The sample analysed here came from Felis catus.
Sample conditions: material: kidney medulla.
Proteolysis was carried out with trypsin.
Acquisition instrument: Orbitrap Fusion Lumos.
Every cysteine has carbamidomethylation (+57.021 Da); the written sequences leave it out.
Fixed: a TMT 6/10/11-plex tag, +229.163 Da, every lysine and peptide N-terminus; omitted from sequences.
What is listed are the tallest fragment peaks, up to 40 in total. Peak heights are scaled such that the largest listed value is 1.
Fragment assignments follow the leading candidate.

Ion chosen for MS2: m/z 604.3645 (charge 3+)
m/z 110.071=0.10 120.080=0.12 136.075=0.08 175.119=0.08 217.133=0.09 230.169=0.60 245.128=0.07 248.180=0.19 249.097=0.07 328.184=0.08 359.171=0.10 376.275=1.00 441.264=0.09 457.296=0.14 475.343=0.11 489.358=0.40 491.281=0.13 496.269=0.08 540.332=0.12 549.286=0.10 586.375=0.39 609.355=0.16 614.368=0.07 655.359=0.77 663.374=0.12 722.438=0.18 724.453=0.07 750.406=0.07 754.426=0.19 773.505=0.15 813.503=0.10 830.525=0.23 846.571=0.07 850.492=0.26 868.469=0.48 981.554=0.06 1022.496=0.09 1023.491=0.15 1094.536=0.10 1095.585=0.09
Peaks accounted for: 376.275 = y1; 489.358 = y2; 773.505 = y5; 830.525 = y6; 441.264 = b3; 540.332 = b4; 655.359 = b5; 754.426 = b6; 868.469 = b7; 981.554 = b8; 586.375 = y3-NH3; 813.503 = y6-NH3; 230.169 = tag ion
Top hit: GPGVDVNLGGLNLK - high, 99%
Modified residues: only the fixed ones
Elemental formula: C75[13C]8H141N19[15N]2O23
Error: -0.1 ppm
Intensity explained: 61%
Cleavages seen: 9 of 13
Source protein: AHNAK nucleoprotein (AHNAK, A0ABI8ARF9)
Residues: 5346-5359
Precursor neutral mass: 1810.072 Da
Order taken from the database: G1-G3, G10-N12